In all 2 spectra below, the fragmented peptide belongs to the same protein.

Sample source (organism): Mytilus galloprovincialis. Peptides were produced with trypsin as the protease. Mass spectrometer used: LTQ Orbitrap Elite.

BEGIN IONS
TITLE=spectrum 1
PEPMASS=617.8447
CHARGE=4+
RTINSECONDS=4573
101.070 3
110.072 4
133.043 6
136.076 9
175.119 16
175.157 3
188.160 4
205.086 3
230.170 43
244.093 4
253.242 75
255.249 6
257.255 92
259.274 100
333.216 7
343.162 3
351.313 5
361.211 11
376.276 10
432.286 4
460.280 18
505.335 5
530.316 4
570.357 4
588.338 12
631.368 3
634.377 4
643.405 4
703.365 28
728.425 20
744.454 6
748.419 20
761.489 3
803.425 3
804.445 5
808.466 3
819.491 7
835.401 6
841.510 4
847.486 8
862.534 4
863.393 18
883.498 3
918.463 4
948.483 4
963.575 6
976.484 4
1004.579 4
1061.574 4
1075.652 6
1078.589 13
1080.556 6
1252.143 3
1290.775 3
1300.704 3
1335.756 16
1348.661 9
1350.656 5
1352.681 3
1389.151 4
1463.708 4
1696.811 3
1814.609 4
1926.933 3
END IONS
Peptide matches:
- (+229.16)-MVQDC(+57.02)IGK(+229.16)DTTTK(+229.16)QR, firm
Peak labels: 230.170 is intact tag, 703.365 is b(4), 460.280 is b(2), 863.393 is b(5), 175.119 is y(1), 1078.589 is y(7), 588.338 is b(3), 361.211 is b(1), 333.216 is a(1), 963.575 is y(6), 744.454 is y(4)-NH3, 133.043 is imm C(cam), 835.401 is a(5), 862.534 is y(5), 948.483 is a(6), 1061.574 is y(7)-NH3, 643.405 is y(3)-NH3, 530.316 is internal-GK(+229.16)D, 432.286 is a(2), 976.484 is b(6), 343.162 is internal-VQD, 761.489 is y(4), 101.070 is imm Q, 883.498 is y(11)²⁺

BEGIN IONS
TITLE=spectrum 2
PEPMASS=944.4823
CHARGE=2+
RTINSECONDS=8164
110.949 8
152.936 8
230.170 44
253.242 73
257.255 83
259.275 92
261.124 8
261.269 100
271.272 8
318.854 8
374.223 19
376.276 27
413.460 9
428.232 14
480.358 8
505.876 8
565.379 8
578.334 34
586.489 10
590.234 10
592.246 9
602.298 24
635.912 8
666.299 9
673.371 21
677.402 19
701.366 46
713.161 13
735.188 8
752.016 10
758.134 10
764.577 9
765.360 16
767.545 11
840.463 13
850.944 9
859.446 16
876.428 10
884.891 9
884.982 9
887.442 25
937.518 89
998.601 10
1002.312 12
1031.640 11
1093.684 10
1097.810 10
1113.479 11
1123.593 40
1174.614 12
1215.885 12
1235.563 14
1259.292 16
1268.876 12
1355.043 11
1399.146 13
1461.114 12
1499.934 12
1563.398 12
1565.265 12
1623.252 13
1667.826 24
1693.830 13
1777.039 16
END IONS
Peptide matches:
- (+229.16)-M(+15.99)DSSVWPYVSDK(+229.16), firm
Peak labels: 937.518 is y(6), 701.366 is b(5)-CH4SO, 230.170 is intact tag, 1123.593 is y(7), 578.334 is y(3), 376.276 is y(1), 887.442 is b(6)-CH4SO, 602.298 is b(4)-CH4SO, 677.402 is y(4), 765.360 is b(5), 428.232 is b(2)-CH4SO, 840.463 is y(5), 666.299 is b(4)

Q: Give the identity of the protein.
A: Tubulin polymerization-promoting protein family member 3 (MGAL_10B070910, A0A8B6EIH5).

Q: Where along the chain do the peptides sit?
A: MVQDCIGKDTTTKQR (39-53), MDSSVWPYVSDK (54-65).

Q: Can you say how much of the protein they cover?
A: 27 out of 179 residues (15%).